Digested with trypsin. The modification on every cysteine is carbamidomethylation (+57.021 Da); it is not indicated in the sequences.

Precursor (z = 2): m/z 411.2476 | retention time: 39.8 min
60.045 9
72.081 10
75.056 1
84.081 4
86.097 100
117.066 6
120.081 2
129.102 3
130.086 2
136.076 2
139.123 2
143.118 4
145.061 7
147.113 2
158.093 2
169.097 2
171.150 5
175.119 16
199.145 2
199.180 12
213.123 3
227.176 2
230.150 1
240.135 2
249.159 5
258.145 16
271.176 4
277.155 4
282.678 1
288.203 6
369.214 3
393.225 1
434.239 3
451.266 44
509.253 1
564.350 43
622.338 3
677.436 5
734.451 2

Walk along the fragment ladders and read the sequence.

Precursor: m/z 411.2476; charge: 2+; neutral mass: 820.481 Da.

y ladder (C-terminus first), start = water + proton (19.018):
y1 175.119: +156.101 = R
y2 288.203: +113.084 = L/I
y3 451.266: +163.063 = Y
y4 564.350: +113.084 = L/I
y5 677.436: +113.086 = L/I
y6 734.451: +57.015 = G
Whole peptide (MH+) minus the last y ion: 87.04 = S

From a start of one proton (1.007), the b ions read from the N-terminal end:
b2 145.061: +144.054 = a gap that fits G + S (order open)
b3 258.145: +113.084 = L/I

The peptide matched here is SGLIYLR; its mass is calculated as 820.481 Da. Note that the steps do not separate L from I.

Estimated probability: 99%
Peak labels:
- 86.097: imm. L/I
- 451.266: y3
- 564.350: y4
- 175.119: y1
- 258.145: b3
- 199.180: internal LI-CO
- 60.045: a1
- 145.061: b2
- 288.203: y2
- 117.066: a2
- 677.436: y5
- 249.159: internal IY-CO
- 271.176: y2-NH3
- 277.155: internal IY
- 434.239: y3-NH3
- 734.451: y6
- 227.176: internal LI
- 158.093: y1-NH3
- 240.135: b3-H2O
- 136.076: imm. Y
- 282.678: y4²⁺
- 230.150: a3